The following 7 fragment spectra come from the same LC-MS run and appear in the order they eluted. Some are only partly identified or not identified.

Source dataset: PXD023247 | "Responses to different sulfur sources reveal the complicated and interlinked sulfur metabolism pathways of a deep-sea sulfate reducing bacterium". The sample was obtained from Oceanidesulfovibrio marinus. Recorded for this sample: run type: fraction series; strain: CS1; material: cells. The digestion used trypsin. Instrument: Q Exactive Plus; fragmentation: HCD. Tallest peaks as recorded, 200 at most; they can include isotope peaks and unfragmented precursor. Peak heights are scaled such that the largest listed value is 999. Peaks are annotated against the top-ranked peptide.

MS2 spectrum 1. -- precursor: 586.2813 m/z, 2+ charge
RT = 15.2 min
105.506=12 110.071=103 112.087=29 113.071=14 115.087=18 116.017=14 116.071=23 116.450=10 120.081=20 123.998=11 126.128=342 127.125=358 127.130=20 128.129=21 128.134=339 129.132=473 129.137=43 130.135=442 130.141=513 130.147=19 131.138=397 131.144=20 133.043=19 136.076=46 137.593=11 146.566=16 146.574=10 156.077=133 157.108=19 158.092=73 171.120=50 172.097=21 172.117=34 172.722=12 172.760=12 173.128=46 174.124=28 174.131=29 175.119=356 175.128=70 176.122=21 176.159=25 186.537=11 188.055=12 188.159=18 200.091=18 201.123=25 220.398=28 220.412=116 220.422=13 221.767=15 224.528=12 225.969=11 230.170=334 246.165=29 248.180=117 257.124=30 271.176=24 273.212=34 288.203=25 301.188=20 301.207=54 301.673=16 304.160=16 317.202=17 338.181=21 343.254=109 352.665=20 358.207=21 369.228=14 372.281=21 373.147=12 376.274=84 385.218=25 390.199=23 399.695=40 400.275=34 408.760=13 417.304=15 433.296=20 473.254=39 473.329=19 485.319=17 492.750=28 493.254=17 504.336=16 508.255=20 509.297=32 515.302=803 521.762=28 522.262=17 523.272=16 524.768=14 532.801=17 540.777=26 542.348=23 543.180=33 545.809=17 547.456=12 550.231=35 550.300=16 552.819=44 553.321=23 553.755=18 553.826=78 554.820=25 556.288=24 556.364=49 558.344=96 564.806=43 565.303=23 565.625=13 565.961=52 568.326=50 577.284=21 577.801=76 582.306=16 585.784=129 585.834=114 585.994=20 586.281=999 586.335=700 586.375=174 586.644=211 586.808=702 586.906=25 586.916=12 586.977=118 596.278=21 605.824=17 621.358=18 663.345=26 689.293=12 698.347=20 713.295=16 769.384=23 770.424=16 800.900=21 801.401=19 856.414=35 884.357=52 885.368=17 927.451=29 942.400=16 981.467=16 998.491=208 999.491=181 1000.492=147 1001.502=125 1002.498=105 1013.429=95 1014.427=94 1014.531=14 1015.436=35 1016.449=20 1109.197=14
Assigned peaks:
  175.119 y1 +R
  288.203 y2 +L
  390.199 b1 +[TMT6plex]-C[Carbamidomethyl]
  550.231 b2 +C[Carbamidomethyl]
  713.295 b3 +Y
  884.357 b5 +GN
  157.108 y1-18
  158.092 y1-17
  271.176 y2-17
  385.218 y3-17
  586.281 prec^2
  112.087 R-17 immonium
  133.043 C(cam) immonium
  136.076 Y immonium
  230.170 intact tag
  126.128 reporter
  127.125 reporter
  127.130 reporter
  128.129 reporter
  128.134 reporter
  129.132 reporter
  129.137 reporter
  130.135 reporter
  130.141 reporter
  130.147 reporter
  131.138 reporter
  131.144 reporter
  176.122 y1 13C
  885.368 b5 13C
Best hit: [TMT6plex]-C[Carbamidomethyl]C[Carbamidomethyl]YGNLR (uncertain)

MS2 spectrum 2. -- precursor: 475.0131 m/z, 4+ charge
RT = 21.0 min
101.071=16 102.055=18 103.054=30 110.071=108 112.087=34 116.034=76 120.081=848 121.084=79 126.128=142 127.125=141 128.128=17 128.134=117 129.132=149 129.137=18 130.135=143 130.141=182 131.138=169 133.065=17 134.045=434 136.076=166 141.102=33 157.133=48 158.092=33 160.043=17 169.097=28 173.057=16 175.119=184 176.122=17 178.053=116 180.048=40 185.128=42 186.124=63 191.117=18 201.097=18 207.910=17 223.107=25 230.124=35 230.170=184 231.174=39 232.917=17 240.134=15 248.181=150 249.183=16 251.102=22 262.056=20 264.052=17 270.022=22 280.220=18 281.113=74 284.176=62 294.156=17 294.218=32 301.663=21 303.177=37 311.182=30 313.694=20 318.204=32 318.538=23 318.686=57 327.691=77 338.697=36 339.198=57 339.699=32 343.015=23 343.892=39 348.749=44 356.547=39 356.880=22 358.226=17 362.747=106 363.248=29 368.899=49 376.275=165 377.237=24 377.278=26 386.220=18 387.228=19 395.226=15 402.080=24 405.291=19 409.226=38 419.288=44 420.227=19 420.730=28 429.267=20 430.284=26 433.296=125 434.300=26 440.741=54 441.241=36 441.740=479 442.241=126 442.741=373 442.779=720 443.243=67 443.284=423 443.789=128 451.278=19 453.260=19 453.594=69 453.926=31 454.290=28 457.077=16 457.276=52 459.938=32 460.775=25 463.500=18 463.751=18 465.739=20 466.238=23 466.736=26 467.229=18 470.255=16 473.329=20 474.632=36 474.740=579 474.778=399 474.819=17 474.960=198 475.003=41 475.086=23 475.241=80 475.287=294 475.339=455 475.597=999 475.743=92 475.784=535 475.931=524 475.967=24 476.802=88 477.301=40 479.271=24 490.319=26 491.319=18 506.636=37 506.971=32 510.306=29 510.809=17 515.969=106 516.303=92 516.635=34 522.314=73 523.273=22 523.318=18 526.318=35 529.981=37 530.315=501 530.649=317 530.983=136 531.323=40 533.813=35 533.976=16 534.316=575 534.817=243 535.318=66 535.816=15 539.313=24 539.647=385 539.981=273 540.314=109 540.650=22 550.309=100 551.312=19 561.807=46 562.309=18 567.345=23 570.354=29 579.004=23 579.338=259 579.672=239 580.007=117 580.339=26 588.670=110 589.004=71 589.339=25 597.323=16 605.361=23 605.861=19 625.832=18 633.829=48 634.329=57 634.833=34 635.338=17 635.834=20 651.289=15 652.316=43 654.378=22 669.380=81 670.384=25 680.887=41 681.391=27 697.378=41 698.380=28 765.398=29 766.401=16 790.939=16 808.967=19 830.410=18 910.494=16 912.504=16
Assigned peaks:
  134.045 y1 +D
  281.113 y2 +F
  830.410 y8
  294.218 b1^2 +[TMT6plex]-K[TMT6plex]
  362.747 b2^2 +H
  419.288 b3^2 +L
  476.802 b4^2 +D
  318.204 b4^3
  534.316 b5^2 +D
  356.547 b5^3
  459.938 b8^3 +PGR
  515.969 b10^3 +PA
  808.967 b11^2 +A
  539.647 b11^3
  588.670 b12^3 +F
  116.034 y1-18
  680.887 b8-17^2
  240.134 internal PAA
  311.182 internal PGR
  479.271 internal PGRPA
  550.309 internal PGRPAA
  110.071 H immonium
  112.087 R-17 immonium
  120.081 F immonium
  230.170 intact tag
  126.128 reporter
  127.125 reporter
  128.128 reporter
  128.134 reporter
  129.132 reporter
  129.137 reporter
  130.135 reporter
  130.141 reporter
  131.138 reporter
  121.084 F immonium 13C
  231.174 intact tag 13C
  318.538 b4^3 13C
  356.880 b5^3 13C
  363.248 b2^2 13C
  477.301 b4^2 13C
  516.303 b10^3 13C
  516.635 b10^3 13C2
  534.817 b5^2 13C
  535.318 b5^2 13C2
  535.816 b5^2 13C3
  539.981 b11^3 13C
  540.314 b11^3 13C2
  540.650 b11^3 13C3
  551.312 internal PGRPAA 13C
  589.004 b12^3 13C
  589.339 b12^3 13C2
  681.391 b8-17^2 13C
Best hit: [TMT6plex]-K[TMT6plex]HLDDPGRPAAFD (uncertain)

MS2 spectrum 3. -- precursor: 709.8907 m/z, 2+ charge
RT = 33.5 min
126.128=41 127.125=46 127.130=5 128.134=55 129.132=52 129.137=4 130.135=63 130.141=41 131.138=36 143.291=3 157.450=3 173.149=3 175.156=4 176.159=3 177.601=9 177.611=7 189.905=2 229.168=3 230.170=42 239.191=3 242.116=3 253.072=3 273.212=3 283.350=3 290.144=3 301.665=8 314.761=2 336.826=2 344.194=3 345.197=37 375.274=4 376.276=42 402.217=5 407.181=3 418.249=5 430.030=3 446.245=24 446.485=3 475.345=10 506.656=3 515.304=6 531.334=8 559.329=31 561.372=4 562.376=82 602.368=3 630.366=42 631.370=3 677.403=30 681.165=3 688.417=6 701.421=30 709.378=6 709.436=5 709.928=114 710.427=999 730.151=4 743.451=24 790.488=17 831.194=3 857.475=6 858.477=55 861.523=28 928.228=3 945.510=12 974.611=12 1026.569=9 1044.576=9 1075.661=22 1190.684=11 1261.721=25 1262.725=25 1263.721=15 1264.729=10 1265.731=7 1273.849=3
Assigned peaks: -
Best hit: unknown
Some peaks fit a peptide that may have been co-isolated: [TMT6plex]-DTIAIDSVK[TMT6plex] (2+), giving y1 376.276, b2 446.245, y2 475.345, b3 559.329, y3 562.376, b4 630.366, y4 677.403, b5 743.451, y5 790.488, b6 858.477, y6 861.523, b7 945.510, y7 974.611, b8 1044.576, y8 1075.661

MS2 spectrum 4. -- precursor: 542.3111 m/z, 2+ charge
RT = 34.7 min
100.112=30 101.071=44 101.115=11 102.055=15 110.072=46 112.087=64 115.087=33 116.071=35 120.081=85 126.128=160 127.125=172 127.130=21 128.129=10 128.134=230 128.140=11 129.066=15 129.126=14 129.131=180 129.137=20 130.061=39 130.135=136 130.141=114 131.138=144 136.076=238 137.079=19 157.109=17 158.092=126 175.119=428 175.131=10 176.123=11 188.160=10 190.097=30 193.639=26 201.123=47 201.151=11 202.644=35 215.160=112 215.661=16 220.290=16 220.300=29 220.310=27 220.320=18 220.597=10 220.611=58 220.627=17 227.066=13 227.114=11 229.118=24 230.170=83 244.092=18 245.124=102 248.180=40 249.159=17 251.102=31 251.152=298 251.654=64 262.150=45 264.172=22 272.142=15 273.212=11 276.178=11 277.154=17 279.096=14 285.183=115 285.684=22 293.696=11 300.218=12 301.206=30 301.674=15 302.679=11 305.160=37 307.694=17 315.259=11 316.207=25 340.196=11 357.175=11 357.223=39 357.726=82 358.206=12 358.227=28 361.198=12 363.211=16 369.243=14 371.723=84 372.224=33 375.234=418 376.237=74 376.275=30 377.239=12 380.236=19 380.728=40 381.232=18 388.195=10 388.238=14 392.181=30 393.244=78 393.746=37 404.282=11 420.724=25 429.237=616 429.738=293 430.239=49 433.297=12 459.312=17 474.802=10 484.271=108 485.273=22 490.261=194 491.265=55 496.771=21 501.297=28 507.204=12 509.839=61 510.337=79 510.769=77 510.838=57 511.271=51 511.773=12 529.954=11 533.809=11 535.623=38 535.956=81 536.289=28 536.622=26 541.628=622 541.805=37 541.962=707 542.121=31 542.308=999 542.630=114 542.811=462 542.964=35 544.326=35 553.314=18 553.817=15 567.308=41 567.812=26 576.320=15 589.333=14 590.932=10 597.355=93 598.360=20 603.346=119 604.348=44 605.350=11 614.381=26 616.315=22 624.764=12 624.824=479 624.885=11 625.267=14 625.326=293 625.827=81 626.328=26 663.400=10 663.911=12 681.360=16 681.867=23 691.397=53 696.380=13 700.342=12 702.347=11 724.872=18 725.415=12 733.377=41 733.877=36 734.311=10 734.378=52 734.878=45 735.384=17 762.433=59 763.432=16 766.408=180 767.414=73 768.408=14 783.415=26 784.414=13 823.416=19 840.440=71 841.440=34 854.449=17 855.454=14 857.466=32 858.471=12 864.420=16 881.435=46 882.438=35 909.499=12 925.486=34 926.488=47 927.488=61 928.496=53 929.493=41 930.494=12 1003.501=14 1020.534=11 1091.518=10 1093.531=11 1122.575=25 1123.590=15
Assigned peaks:
  175.119 y1 +R
  696.380 y6
  783.415 y7 +S
  301.206 b1 +[TMT6plex]-A
  388.238 b2 +S
  544.326 b4 +VG
  691.397 b5 +F
  762.433 b6 +A
  909.499 b7 +F
  157.109 y1-18
  158.092 y1-17
  305.160 y2-17
  273.212 a1
  459.312 a3
  663.400 a5
  542.308 prec^2
  112.087 R-17 immonium
  120.081 F immonium
  230.170 intact tag
  126.128 reporter
  127.125 reporter
  127.130 reporter
  128.129 reporter
  128.134 reporter
  128.140 reporter
  129.126 reporter
  129.131 reporter
  129.137 reporter
  130.135 reporter
  130.141 reporter
  131.138 reporter
  176.123 y1 13C
  542.811 prec^2 13C
  763.432 b6 13C
  784.414 y7 13C
Best hit: [TMT6plex]-ASVGFAFR (probable)
Molecular formula: C48[13C]4H79N12[15N]O12; Monoisotopic mass: 1082.6076 Da; Precursor mass error: +0.1 ppm; Bond coverage: 6 of 7; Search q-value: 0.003; Protein's organism: Oceanidesulfovibrio marinus

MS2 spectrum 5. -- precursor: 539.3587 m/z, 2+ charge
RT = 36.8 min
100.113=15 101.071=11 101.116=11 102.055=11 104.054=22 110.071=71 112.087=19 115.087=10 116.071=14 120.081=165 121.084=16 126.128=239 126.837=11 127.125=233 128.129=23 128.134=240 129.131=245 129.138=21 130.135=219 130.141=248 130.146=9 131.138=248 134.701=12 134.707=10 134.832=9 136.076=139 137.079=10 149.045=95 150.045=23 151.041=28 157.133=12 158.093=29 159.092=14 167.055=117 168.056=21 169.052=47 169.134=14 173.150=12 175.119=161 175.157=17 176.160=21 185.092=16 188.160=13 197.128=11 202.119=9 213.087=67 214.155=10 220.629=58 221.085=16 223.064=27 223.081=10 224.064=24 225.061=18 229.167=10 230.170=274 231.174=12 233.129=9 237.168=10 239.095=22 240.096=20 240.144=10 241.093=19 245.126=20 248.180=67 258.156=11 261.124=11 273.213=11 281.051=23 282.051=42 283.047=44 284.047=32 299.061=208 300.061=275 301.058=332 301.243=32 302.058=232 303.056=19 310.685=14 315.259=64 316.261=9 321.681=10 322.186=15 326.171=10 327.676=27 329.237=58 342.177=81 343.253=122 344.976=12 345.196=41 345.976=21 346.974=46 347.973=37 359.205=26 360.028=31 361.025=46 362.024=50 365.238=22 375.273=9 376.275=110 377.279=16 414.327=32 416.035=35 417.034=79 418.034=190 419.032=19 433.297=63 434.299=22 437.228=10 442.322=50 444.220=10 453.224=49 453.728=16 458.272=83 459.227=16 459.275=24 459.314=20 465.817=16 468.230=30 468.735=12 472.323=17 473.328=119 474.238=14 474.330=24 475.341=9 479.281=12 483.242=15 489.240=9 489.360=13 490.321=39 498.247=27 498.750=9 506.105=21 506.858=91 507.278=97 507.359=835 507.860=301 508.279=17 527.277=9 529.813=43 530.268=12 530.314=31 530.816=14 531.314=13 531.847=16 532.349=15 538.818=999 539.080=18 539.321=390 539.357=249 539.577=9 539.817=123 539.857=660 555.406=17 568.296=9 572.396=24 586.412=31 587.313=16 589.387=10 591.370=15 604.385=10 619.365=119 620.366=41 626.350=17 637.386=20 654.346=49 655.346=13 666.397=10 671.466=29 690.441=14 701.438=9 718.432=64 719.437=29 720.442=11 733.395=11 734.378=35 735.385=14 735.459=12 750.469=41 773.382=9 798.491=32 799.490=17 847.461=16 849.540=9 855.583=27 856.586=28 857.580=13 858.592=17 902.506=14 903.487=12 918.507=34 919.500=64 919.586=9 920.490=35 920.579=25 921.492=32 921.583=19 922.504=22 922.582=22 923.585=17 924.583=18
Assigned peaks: -
Best hit: unassigned

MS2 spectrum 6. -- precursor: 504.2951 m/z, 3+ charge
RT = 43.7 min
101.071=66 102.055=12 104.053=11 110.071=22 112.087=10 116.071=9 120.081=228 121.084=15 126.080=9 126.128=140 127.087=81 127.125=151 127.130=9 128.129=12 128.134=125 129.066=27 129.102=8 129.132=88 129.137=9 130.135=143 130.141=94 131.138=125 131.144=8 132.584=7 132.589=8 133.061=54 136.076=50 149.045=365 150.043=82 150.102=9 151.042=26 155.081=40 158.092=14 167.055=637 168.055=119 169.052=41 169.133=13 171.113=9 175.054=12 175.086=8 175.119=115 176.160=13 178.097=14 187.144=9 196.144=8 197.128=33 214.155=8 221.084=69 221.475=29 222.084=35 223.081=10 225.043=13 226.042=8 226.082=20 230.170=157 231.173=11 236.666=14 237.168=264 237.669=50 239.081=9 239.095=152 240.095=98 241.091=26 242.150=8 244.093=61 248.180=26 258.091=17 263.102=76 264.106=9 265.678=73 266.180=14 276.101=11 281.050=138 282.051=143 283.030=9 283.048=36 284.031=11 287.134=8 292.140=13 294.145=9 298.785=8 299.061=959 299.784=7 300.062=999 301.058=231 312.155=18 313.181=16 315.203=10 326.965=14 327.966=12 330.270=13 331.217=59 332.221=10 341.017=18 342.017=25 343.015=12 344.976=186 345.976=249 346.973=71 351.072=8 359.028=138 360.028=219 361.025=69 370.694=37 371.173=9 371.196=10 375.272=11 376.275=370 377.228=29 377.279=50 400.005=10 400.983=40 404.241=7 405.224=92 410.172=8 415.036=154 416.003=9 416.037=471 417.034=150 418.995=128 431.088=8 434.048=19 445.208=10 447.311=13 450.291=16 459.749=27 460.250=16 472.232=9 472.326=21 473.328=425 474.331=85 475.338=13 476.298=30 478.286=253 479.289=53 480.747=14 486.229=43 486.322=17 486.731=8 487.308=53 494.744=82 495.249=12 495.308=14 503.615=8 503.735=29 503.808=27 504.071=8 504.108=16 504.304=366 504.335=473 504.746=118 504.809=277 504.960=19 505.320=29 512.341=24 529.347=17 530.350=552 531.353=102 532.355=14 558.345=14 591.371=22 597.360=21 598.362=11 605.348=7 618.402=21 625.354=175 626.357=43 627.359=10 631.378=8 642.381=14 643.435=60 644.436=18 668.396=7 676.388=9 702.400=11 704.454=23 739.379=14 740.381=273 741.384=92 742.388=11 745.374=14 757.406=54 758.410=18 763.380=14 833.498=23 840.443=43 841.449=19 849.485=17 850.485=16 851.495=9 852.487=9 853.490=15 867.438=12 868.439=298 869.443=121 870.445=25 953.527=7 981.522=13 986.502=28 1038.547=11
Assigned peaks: -
Best hit: unidentified

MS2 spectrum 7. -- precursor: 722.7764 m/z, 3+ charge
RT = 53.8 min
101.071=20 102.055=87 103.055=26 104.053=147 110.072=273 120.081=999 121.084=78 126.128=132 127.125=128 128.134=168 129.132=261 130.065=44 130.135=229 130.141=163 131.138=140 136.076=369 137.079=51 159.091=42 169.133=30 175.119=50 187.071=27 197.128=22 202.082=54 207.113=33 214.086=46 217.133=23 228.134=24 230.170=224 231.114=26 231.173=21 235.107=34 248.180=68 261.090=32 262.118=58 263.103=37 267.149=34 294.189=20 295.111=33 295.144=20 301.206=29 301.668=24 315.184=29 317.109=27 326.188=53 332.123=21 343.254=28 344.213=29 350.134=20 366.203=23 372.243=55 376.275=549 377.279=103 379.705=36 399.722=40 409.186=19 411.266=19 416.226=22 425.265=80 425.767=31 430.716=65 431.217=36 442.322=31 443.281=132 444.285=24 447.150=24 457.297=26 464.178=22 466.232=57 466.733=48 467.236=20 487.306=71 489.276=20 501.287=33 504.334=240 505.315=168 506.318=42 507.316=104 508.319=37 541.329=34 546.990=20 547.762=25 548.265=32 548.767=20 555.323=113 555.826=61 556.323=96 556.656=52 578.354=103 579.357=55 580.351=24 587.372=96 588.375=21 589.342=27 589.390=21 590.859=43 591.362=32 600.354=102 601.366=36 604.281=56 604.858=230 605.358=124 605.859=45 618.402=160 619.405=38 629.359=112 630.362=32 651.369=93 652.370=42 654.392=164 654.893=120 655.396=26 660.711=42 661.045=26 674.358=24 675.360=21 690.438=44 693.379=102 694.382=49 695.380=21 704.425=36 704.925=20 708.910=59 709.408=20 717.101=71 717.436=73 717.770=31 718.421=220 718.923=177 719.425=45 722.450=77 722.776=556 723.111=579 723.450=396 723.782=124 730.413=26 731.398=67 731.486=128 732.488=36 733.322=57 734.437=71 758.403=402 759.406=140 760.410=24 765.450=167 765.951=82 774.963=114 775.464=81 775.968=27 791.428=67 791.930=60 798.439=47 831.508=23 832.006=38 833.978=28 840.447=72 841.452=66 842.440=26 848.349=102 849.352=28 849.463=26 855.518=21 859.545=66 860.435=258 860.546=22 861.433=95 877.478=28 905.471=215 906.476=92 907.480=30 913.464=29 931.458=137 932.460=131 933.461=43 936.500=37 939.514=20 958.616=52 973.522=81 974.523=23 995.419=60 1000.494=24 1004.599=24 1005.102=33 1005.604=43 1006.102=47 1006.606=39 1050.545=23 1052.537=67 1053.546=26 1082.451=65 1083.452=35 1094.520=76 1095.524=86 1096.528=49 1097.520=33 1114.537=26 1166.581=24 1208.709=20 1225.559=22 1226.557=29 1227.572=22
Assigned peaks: -
Best hit: no reliable match
Some peaks fit a peptide that may have been co-isolated: [TMT6plex]-LSDEADAYMVFDAMK[TMT6plex] (3+), giving y1 376.275, y2 507.316, y3 578.354, b4 674.358, y4 693.379, y5 840.447, b7 931.458, y6 939.514, b8 1094.520, b9 1225.559